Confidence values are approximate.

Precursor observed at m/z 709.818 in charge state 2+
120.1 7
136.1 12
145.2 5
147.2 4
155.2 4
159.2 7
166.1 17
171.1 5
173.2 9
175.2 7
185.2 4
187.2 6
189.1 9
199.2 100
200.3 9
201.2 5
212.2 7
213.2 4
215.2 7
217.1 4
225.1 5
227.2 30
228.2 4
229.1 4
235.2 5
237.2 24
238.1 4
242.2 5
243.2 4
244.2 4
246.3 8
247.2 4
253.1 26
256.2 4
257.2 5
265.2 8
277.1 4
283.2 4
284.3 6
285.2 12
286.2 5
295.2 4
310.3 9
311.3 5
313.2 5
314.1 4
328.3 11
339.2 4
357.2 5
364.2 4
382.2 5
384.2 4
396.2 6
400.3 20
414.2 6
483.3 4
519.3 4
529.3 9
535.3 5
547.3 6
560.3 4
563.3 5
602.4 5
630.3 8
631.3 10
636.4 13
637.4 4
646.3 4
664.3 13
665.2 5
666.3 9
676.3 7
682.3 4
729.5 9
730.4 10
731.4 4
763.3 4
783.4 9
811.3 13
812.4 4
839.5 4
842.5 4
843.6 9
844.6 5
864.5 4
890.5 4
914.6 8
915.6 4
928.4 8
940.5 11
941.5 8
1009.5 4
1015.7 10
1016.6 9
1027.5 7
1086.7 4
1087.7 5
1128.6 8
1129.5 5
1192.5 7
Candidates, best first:
* LITYFDHFESM[Oxidation] 0.99
Mods: oxidation on M11
Chemical formula: C66H91N13O20S
Share of listed intensity explained: 33%
Bond coverage: 8 of 10
Cleavage: one end was not made by the enzyme
Residues the ladder does not order: F5-D6
Explained peaks: 166.1 = y1, 253.1 = y2, 382.2 = y3, 529.3 = y4, 666.3 = y5, 928.4 = y7, 1192.5 = y9, 227.2 = b2, 328.3 = b3, 890.5 = b7, 235.2 = y2-H2O, 364.2 = y3-H2O, 763.3 = y6-H2O, 310.3 = b3-H2O, 199.2 = a2, 120.1 = immonium F, 136.1 = immonium Y

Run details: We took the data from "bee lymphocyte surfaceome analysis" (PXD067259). The sample was prepared from Apis mellifera. The sample: material: hemocytes; extract: cell-surface tryptic shaving peptides. The protease used was trypsin. Instrument: Orbitrap Exploris 240 (fragmentation by HCD). Fragments were measured at unit resolution, so match them within 0.5 m/z.